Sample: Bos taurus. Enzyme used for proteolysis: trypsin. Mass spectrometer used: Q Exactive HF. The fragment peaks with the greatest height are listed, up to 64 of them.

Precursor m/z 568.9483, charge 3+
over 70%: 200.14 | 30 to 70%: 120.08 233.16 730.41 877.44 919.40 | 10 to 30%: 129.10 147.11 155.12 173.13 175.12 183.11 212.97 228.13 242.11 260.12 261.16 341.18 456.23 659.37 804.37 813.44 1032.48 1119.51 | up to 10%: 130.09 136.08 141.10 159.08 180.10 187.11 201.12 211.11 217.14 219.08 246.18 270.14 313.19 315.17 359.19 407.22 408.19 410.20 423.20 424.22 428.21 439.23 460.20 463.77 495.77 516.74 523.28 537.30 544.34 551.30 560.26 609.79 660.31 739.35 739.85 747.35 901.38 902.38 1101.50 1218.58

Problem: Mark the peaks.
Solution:
120.08  imm F
159.08  int(SA)
173.13  int(IS-CO)
175.12  y1
183.11  int(IS-H2O)
187.11  int(VS)
200.14  a2
201.12  int(IS)
211.11  b2-NH3
228.13  b2
242.11  int(SAT-H2O)
260.12  int(SAT)
315.17  b3
456.23  y4
460.20  y9²⁺
516.74  y10²⁺
560.26  y11²⁺
609.79  y12²⁺
660.31  y6
739.35  y15²⁺
739.85  y15²⁺ isotope
747.35  y7
804.37  y8
901.38  y9-H2O
902.38  y9-NH3
919.40  y9
1032.48  y10
1101.50  y11-H2O
1119.51  y11
1218.58  y12

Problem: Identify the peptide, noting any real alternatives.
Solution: NISATVSIN[Deamidated]GSGFSGHR (confidence 0.99)

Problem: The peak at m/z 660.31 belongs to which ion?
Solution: m/z 660.31 is assigned as y6, that is, the last 6 residues (GFSGHR), charge 1+.

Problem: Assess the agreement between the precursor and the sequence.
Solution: Calculation gives m/z 568.9482, hence an error of +0.2 ppm.

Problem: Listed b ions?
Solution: b2 and b3.

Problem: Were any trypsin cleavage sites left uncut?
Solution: No missed cleavages.